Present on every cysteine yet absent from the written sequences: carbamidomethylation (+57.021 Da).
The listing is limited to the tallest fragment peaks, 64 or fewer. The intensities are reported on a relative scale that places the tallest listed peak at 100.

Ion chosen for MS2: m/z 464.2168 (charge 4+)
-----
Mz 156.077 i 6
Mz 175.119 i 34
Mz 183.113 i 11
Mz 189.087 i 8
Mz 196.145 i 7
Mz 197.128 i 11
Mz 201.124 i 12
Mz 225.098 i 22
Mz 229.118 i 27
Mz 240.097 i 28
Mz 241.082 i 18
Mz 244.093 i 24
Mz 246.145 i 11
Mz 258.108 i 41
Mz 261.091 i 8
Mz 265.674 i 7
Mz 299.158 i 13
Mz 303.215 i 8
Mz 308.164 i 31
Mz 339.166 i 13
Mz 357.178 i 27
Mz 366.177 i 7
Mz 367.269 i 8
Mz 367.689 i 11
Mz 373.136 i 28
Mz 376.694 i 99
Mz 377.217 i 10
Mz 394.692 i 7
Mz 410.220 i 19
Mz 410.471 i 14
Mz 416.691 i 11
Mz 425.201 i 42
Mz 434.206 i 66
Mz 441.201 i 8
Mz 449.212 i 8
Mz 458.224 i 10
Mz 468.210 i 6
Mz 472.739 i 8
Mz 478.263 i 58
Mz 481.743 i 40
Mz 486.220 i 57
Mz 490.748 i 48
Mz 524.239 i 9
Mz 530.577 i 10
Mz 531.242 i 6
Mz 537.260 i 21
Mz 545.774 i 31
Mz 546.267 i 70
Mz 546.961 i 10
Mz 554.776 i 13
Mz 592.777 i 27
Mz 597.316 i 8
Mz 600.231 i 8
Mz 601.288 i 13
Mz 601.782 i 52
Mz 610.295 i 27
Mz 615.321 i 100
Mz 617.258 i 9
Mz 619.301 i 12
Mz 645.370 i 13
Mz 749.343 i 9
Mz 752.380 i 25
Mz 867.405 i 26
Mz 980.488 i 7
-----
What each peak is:
- 615.321: y5
- 376.694: y6(2+)
- 546.267: y9-NH3(2+)
- 434.206: y7(2+)
- 478.263: y4
- 486.220: b4
- 490.748: y8(2+)
- 425.201: y7-H2O(2+)
- 258.108: internal-QE
- 481.743: y8-H2O(2+)
- 175.119: y1
- 308.164: y5(2+)
- 545.774: y9-H2O(2+)
- 373.136: internal-DQE
- 240.097: internal-QE-H2O
- 357.178: b3
- 610.295: y10-H2O(2+)
- 229.118: b2
- 867.405: y7
- 752.380: y6
- 244.093: internal-DQ
- 554.776: y9(2+)
- 339.166: b3-H2O
- 299.158: y5-H2O(2+)
- 619.301: y10(2+)
- 201.124: a2
- 367.689: y6-H2O(2+)
- 458.224: a4
- 377.217: y3
- 749.343: y12(2+)
- 617.258: b5
- 600.231: b5-NH3
- 261.091: internal-EM
- 597.316: y5-H2O
- 980.488: y8
- 366.177: internal-LN(deam)H
- 468.210: b4-H2O
Best hit: LDQEMEQLN(deam)HHTTTR (0.99)
PTMs: deamidation on N9 | Monoisotopic mass: 1852.8374 Da | Share of listed intensity explained: 75% | Taxon: Homo sapiens

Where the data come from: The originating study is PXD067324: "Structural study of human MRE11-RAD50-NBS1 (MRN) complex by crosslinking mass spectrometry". In terms of species, the sample is from Homo sapiens. Sample details: material: purified recombinant MRN complex with ATM and DNA; strain: Expi293F (expression host); treatment: BS3 crosslinking with 80 bp dsDNA, ATP and ATM; extract: in-gel trypsin digest. Proteolysis was carried out with trypsin. For these measurements the instrument was Orbitrap Exploris 480. Charge deconvolution was applied to those fragments whose charge was readable.